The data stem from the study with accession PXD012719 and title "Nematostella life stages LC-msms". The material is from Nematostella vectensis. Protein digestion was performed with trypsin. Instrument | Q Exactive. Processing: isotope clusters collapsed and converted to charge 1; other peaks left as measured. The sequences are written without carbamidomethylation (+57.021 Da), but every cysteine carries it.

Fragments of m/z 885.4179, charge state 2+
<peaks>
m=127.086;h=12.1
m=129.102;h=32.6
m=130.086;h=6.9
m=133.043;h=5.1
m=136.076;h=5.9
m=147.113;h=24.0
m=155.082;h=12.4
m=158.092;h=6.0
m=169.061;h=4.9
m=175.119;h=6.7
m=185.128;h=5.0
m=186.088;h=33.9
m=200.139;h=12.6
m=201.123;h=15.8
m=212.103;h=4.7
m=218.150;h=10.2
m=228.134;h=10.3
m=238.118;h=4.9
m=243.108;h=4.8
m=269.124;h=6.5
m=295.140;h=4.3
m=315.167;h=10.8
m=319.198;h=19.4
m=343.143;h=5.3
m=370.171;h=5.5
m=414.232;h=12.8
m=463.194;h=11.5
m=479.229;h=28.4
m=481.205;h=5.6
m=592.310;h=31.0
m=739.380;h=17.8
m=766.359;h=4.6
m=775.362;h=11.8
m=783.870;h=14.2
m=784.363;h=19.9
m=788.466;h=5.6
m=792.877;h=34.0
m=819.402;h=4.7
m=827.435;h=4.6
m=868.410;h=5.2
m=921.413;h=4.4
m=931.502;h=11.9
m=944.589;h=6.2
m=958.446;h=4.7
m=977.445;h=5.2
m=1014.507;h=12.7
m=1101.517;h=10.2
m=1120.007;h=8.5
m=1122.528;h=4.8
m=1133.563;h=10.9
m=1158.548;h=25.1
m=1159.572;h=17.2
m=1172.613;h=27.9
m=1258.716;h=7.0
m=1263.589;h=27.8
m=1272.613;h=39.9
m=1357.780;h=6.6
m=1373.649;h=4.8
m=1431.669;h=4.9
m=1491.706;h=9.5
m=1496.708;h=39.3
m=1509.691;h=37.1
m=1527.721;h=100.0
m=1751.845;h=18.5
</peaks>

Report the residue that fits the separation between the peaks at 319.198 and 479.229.
The distance between the peaks is 160.031, which fits the residue mass of cysteine (C) with carbamidomethylation, 160.031.

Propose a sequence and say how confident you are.
1. NAGPGTNGSQFFLCTAK, very high, 99%

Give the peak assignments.
127.086 = int(GP-CO); 129.102 = y1-H2O; 130.086 = y1-NH3; 133.043 = imm. C(cam); 147.113 = y1; 155.082 = int(GP); 158.092 = a2; 169.061 = b2-NH3; 186.088 = b2; 200.139 = y2-H2O; 201.123 = y2-NH3; 212.103 = int(GPG); 218.150 = y2; 243.108 = b3; 319.198 = y3; 370.171 = int(PGTN); 479.229 = y4; 481.205 = b6-NH3; 592.310 = y5; 739.380 = y6; 783.870 = y15-H2O^2; 784.363 = y15-NH3^2; 792.877 = y15^2; 1014.507 = y8; 1158.548 = y10; 1272.613 = y11; 1373.649 = y12; 1527.721 = y14

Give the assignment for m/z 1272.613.
m/z 1272.613 is due to y11, that is, the last 11 residues (NGSQFFLCTAK), charge 1+.